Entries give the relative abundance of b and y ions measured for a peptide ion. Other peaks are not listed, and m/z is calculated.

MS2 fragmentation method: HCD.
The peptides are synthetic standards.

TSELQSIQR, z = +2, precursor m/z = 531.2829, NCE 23
175.119 / 17.0 = y1
189.087 / 41.0 = b2
303.178 / 25.0 = y2
316.180 / 3.0 = y5++
318.130 / 44.0 = b3
372.722 / 5.0 = y6++
416.262 / 15.0 = y3
431.214 / 34.0 = b4
437.243 / 18.0 = y7++
480.759 / 15.0 = y8++
503.294 / 85.0 = y4
559.272 / 20.0 = b5
631.352 / 100.0 = y5
646.304 / 5.0 = b6
744.436 / 70.0 = y6
759.388 / 3.0 = b7
873.479 / 63.0 = y7
887.447 / 4.0 = b8
960.511 / 8.0 = y8

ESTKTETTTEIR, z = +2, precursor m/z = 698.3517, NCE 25
175.119 / 11.0 = y1
217.082 / 1.0 = b2
288.203 / 48.0 = y2
318.130 / 4.0 = b3
417.246 / 3.0 = y3
446.225 / 13.0 = b4
518.293 / 8.0 = y4
539.791 / 26.0 = y9++
547.272 / 15.0 = b5
590.314 / 43.0 = y10++
619.341 / 14.0 = y5
633.830 / 36.0 = y11++
676.315 / 21.0 = b6
720.389 / 31.0 = y6
777.362 / 5.0 = b7
849.431 / 42.0 = y7
878.410 / 2.0 = b8
950.479 / 100.0 = y8
1078.574 / 8.0 = y9
1108.500 / 13.0 = b10
1179.622 / 3.0 = y10
1221.584 / 3.0 = b11

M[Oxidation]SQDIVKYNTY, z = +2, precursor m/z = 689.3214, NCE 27
182.081 / 37.0 = y1
235.075 / 36.0 = b2
283.129 / 57.0 = y2
363.133 / 35.0 = b3
397.172 / 6.0 = y3
478.160 / 50.0 = b4
491.239 / 2.0 = b8++
548.261 / 18.0 = b9++
560.235 / 8.0 = y4
572.288 / 6.0 = y9++
591.244 / 46.0 = b5
598.784 / 52.0 = b10++
688.330 / 100.0 = y5
690.313 / 39.0 = b6
787.398 / 63.0 = y6
818.408 / 5.0 = b7
900.483 / 20.0 = y7
981.471 / 17.0 = b8
1015.509 / 36.0 = y8
1095.514 / 28.0 = b9
1143.568 / 15.0 = y9
1196.562 / 10.0 = b10
1230.600 / 10.0 = y10

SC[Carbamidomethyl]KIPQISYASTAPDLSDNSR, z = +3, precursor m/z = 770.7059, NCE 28
175.119 / 2.0 = y1
248.070 / 6.0 = b2
357.684 / 1.0 = b6++
376.165 / 4.0 = b3
376.194 / 4.0 = y3
452.212 / 26.0 = y8++
457.742 / 3.0 = b8++
487.731 / 4.0 = y9++
489.249 / 17.0 = b4
491.221 / 3.0 = y4
539.273 / 4.0 = b9++
574.792 / 6.0 = b10++
578.253 / 9.0 = y5
586.302 / 1.0 = b5
618.308 / 2.0 = b11++
691.337 / 19.0 = y6
704.350 / 2.0 = b13++
714.360 / 5.0 = b6
806.364 / 9.0 = y7
810.390 / 2.0 = b15++
827.444 / 7.0 = b7
903.417 / 100.0 = y8
914.476 / 4.0 = b8
974.454 / 16.0 = y9
1075.501 / 9.0 = y10
1077.540 / 3.0 = b9
1148.577 / 2.0 = b10
1162.533 / 12.0 = y11
1233.571 / 6.0 = y12
1235.609 / 1.0 = b11
1396.634 / 2.0 = y13
1407.694 / 2.0 = b13
1483.666 / 1.0 = y14

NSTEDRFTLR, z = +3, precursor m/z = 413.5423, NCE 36
175.119 / 77.0 = y1
202.082 / 3.0 = b2
288.203 / 33.0 = y2
346.714 / 84.0 = y5++
389.251 / 29.0 = y3
404.227 / 89.0 = y6++
468.749 / 100.0 = y7++
519.272 / 36.0 = y8++
536.319 / 45.0 = y4
562.788 / 27.0 = y9++

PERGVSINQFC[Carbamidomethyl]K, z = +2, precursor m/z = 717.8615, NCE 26
147.113 / 35.0 = y1
307.143 / 100.0 = y2
383.204 / 15.0 = b3
454.212 / 51.0 = y3
491.259 / 47.0 = b9++
539.294 / 26.0 = b5
564.793 / 27.0 = b10++
582.270 / 8.0 = y4
604.814 / 38.0 = y10++
626.326 / 8.0 = b6
644.809 / 20.0 = b11++
696.313 / 41.0 = y5
739.410 / 42.0 = b7
809.397 / 5.0 = y6
853.453 / 46.0 = b8
896.429 / 26.0 = y7
981.511 / 69.0 = b9
1052.519 / 20.0 = y9
1128.580 / 71.0 = b10
1288.610 / 15.0 = b11

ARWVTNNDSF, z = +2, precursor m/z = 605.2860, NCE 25
166.086 / 100.0 = y1
228.146 / 21.0 = b2
253.118 / 67.0 = y2
307.674 / 5.0 = b5++
368.145 / 6.0 = y3
414.225 / 7.0 = b3
421.717 / 11.0 = b7++
479.230 / 33.0 = b8++
513.293 / 98.0 = b4
522.747 / 37.0 = b9++
614.341 / 41.0 = b5
697.279 / 16.0 = y6
728.384 / 37.0 = b6
842.427 / 37.0 = b7
957.454 / 99.0 = b8
982.427 / 6.0 = y8
1044.486 / 77.0 = b9

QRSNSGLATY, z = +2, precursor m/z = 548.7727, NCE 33
182.081 / 63.0 = y1
283.129 / 71.0 = y2
285.167 / 4.0 = b2
287.141 / 2.0 = b5++
315.651 / 11.0 = b6++
354.166 / 3.0 = y3
372.199 / 12.0 = b3
407.712 / 5.0 = b8++
458.236 / 12.0 = b9++
486.242 / 5.0 = b4
573.274 / 5.0 = b5
630.295 / 60.0 = b6
743.379 / 92.0 = b7
814.417 / 100.0 = b8
915.464 / 19.0 = b9

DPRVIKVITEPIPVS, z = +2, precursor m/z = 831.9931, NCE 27
302.171 / 36.0 = y3
512.308 / 5.0 = y5
624.869 / 2.0 = b11++
681.411 / 7.0 = b12++
774.480 / 100.0 = y14++
779.472 / 3.0 = b14++
855.482 / 1.0 = y8
1151.678 / 2.0 = b10
1361.815 / 4.0 = b12

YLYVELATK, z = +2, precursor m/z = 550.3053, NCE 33
147.113 / 8.0 = y1
248.160 / 16.0 = y2
277.155 / 29.0 = b2
319.198 / 17.0 = y3
432.282 / 18.0 = y4
440.218 / 3.0 = b3
561.324 / 25.0 = y5
660.393 / 32.0 = y6
823.456 / 100.0 = y7
936.540 / 16.0 = y8